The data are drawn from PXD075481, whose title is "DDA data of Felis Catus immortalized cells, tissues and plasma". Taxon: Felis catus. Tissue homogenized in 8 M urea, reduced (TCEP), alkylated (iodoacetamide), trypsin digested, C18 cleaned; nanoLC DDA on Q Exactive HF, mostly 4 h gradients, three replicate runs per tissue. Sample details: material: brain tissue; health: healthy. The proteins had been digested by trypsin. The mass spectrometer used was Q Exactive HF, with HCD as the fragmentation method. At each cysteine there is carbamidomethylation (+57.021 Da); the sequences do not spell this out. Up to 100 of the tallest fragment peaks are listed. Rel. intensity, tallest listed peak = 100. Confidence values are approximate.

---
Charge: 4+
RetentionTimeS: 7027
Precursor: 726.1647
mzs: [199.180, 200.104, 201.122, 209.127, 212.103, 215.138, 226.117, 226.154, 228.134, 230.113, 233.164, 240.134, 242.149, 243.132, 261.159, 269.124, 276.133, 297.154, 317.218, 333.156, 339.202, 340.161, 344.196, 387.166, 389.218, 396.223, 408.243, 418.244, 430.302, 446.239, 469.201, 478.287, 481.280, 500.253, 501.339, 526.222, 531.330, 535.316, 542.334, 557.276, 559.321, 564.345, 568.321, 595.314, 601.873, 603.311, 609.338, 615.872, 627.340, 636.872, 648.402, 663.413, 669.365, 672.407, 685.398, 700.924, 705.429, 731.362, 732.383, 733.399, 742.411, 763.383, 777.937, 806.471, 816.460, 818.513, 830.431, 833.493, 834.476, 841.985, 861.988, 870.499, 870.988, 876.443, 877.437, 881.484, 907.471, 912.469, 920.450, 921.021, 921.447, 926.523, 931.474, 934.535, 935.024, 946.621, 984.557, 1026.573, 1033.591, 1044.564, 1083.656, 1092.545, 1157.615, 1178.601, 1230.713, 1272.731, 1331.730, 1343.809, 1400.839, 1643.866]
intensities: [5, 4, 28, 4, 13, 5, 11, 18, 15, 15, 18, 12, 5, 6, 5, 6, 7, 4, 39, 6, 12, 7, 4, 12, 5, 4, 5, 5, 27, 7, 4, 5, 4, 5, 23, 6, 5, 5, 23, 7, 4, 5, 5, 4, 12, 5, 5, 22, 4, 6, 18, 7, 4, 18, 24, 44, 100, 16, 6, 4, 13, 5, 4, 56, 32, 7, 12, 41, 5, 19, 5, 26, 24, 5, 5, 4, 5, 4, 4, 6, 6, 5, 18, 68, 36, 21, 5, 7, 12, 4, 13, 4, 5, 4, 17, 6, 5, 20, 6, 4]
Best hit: KPPQLVLGLHFLGPNAGEVTQGFALGIK (99%)
Modified residues: none | Monoisotopic mass: 2900.6276 Da | Precursor error: +0.7 ppm | Share of listed intensity explained: 71% | Protein: thioredoxin-disulfide reductase (NADPH) (TXNRD2, A0ABI7ZI55) | Location: 434-461
Fragment ions:
201.122 → internal VT
209.127 → b2-NH3
212.103 → internal PN
226.117 → internal PQ
226.154 → b2
230.113 → internal TQ
233.164 → internal FL-CO
242.149 → internal QL
261.159 → internal FL
269.124 → internal GPN
276.133 → internal GFA
317.218 → y3
333.156 → internal QGF
339.202 → internal PQL
340.161 → internal GPNA
389.218 → internal GFAL
430.302 → y4
469.201 → internal PNAGE
501.339 → y5
542.334 → b10^2
564.345 → b5
615.872 → b11^2
648.402 → y6
663.413 → b6
672.407 → b12^2
700.924 → b13^2
705.429 → y7
742.411 → y15-H2O^2
806.471 → b15^2
816.460 → y8-NH3
833.493 → y8
841.985 → b16^2
861.988 → b17-NH3^2
870.499 → b17^2
881.484 → b26^3
926.523 → b18-NH3^2
934.535 → y9
935.024 → b18^2
946.621 → b9
984.557 → b19^2
1026.573 → b20-NH3^2
1033.591 → y10
1083.656 → b10
1230.713 → b11
1343.809 → b12
1400.839 → b13